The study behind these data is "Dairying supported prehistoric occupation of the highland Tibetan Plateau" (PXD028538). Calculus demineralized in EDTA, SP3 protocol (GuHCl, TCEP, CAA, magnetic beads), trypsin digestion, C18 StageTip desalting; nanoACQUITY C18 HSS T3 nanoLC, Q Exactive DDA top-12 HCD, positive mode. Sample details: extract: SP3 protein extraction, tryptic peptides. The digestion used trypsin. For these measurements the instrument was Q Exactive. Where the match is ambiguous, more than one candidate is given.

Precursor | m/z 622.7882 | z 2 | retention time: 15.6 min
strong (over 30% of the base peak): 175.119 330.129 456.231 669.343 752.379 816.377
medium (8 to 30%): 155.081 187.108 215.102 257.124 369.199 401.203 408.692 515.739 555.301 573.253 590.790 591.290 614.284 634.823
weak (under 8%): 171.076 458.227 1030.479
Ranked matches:
#1 VDDVM(+15.99)NVSGHR, probability 99%
Molecular formula: C49H81N17O19S | Calculated mass: 1243.5615 Da | Intensity explained: 88% | Backbone bonds with an ion: 9 of 10 | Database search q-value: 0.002 | Residues the ladder does not order: G9-H10
Peak identities:
- 175.119: y1
- 187.108: a2
- 215.102: b2
- 330.129: b3
- 369.199: y3
- 408.692: y7++
- 456.231: y4
- 458.227: y8++
- 515.739: y9++
- 555.301: y5
- 573.253: y10++
- 590.790: precursor-CH4SO++
- 591.290: precursor-CH4SO++ isotope
- 669.343: y6
- 752.379: y7-CH4SO
- 816.377: y7
- 1030.479: y9